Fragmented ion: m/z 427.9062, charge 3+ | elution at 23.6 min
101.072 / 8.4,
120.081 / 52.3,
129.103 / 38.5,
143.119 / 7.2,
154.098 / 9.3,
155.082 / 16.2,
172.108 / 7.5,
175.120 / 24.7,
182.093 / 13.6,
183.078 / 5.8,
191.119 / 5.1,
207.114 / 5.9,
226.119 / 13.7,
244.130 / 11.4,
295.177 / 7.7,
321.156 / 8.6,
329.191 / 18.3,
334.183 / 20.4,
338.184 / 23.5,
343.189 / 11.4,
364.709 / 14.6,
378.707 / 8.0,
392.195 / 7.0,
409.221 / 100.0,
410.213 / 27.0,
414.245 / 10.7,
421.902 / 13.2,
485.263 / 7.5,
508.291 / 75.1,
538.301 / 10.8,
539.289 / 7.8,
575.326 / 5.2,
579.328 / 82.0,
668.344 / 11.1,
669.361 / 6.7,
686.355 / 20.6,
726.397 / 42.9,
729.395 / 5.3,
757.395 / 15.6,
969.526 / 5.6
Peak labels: 175.12 -> y1, 338.18 -> y2, 409.22 -> y3, 508.29 -> y4, 579.33 -> y5, 726.40 -> y6, 969.53 -> y8, 485.26 -> y8 2+, 321.16 -> y2-NH3, 392.20 -> y3-NH3, 182.09 -> b2-H2O, 183.08 -> b2-NH3, 295.18 -> b3-H2O, 538.30 -> b5-H2O, 539.29 -> b5-NH3, 686.36 -> b6-NH3, 343.19 -> b6-H2O 2+, 757.40 -> b7-NH3, 378.71 -> b7-H2O 2+, 101.07 -> a1, 172.11 -> a2, 421.90 -> precursor-H2O 3+, 244.13 -> internal DK, 120.08 -> F immonium
Proposed sequence: QALDKFAVAYR (prob. 0.99)
Precursor mass error: +7.0 ppm | Bond coverage: 7 of 10 | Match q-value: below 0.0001 | From protein: (Fe-S)-binding protein (C3Y92_09480, A0A4P6HN49) | Position in protein: 25-35 | Observed mass: 1280.697 Da | Order not fixed by the main ion series: Q1-L3, D4-K5

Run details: Sample conditions: material: cells; genotype: wild type; treatment: electron donor: methanol; dose: 20 mM; medium: sulfate basal medium with cobalt and vitamin B12; time: mid-exponential phase. The enzyme used for digestion was trypsin. MS/MS on Orbitrap Exploris 480, fragmentation by HCD.